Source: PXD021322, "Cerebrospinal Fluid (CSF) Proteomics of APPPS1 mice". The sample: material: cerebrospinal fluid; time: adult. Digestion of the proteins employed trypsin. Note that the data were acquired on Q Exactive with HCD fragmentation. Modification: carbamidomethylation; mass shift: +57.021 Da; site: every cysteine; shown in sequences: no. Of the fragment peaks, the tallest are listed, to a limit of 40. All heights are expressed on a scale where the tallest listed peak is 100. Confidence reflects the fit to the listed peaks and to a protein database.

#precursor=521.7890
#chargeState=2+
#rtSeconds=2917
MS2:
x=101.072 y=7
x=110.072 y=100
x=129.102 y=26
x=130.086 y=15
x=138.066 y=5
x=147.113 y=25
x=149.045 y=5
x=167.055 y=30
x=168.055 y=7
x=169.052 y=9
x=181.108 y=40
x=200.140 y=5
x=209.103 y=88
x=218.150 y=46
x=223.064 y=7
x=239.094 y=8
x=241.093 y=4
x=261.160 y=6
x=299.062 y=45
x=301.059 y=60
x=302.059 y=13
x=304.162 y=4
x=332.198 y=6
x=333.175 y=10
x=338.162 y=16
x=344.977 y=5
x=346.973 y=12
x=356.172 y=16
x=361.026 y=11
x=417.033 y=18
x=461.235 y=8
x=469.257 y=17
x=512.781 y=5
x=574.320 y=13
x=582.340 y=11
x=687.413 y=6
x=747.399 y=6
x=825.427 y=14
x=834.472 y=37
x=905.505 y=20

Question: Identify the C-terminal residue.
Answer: Lysine, K.

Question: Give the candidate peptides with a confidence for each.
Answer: HAFILQDAK (confident, 99%)

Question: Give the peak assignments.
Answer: 101.072 [imm Q], 110.072 [imm H], 129.102 [y1-18], 130.086 [y1-17], 147.113 [y1], 181.108 [a2], 200.140 [y2-18], 209.103 [b2], 218.150 [y2], 261.160 [internal FI], 332.198 [internal AFI], 333.175 [y3], 338.162 [b3-18], 356.172 [b3], 461.235 [y4], 469.257 [b4], 512.781 [parent-18^2], 574.320 [y5], 582.340 [b5], 825.427 [b7], 834.472 [y7], 905.505 [y8]

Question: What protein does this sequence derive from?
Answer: Complement C2 (C2, P21180), residues 442 to 450; number of other genes with the same peptide: 1.

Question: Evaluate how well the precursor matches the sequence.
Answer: With a calculated m/z of 521.7876, the error comes to +2.6 ppm.